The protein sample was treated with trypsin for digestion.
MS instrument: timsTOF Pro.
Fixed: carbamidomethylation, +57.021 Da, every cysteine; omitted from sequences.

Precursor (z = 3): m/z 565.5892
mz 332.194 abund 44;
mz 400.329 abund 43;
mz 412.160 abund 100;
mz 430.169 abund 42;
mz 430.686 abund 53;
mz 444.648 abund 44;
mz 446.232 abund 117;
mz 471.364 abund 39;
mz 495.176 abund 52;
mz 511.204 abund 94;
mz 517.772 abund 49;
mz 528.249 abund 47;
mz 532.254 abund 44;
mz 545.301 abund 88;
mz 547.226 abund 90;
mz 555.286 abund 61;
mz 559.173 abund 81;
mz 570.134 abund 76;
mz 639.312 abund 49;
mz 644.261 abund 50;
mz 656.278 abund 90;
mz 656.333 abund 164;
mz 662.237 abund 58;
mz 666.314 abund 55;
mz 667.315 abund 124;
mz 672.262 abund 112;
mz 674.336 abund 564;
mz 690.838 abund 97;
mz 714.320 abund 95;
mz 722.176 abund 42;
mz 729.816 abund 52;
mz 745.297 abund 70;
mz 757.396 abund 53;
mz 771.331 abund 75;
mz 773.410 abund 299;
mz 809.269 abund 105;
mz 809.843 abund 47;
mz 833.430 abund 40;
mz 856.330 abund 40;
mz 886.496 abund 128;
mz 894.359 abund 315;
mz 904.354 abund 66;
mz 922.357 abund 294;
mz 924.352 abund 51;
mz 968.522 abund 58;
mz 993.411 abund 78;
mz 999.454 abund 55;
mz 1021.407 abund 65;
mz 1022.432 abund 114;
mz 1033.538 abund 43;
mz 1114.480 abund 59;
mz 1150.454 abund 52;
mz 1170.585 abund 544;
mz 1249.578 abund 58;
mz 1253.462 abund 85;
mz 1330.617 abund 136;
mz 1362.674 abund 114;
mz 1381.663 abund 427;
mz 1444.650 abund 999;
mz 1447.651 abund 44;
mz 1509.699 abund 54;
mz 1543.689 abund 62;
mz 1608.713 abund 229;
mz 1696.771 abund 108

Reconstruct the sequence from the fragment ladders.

The precursor, m/z 565.5892 with charge state 3+, has neutral mass 1693.746 Da.

y ladder, read from the C-terminal end, beginning with water plus a proton (19.018):
y 332.194: +313.176 = an open gap
y 446.232: +114.038 = N
y 545.301: +99.069 = V
y 674.336: +129.035 = E
y 773.410: +99.074 = V
y 886.496: +113.086 = L/I
y 1033.538: +147.042 = M(+15.99)
y 1170.585: +137.047 = H
y 1330.617: +160.032 = C(+57.02)
y 1444.650: +114.033 = N
Delta mass, final y ion to intact peptide (MH+): 250.10 = possibly S + Y (order not shown)

Reading the b ions from the N-terminus, with a proton (1.007) as the start:
b 662.237: +661.230 = an open gap
b 809.269: +147.032 = M(+15.99)
b 922.357: +113.088 = L/I
b 1021.407: +99.050 = V
b 1150.454: +129.047 = E

The steps fix (250.10 Da)NCHM[Oxidation]LVEVN(313.176 Da), where a mass stands for residues that they leave open. L stands for leucine or isoleucine, which have the same mass.

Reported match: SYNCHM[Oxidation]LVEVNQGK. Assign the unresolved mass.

- SY: calculated 250.095, observed 250.10
- QGK: calculated 313.175, observed 313.176
Its calculated mass is 1693.755 Da, and the precursor gives 1693.746.

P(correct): 99%
Peak assignments: 332.194 y3, 446.232 y4, 511.204 b8^2, 545.301 y5, 559.173 int(NCHM[Oxidation]), 656.333 y6-18, 662.237 b5, 674.336 y6, 714.320 y12-17^2, 773.410 y7, 809.269 b6, 886.496 y8, 894.359 a7, 904.354 b7-18, 922.357 b7, 1021.407 b8, 1033.538 y9, 1150.454 b9, 1170.585 y10, 1330.617 y11, 1444.650 y12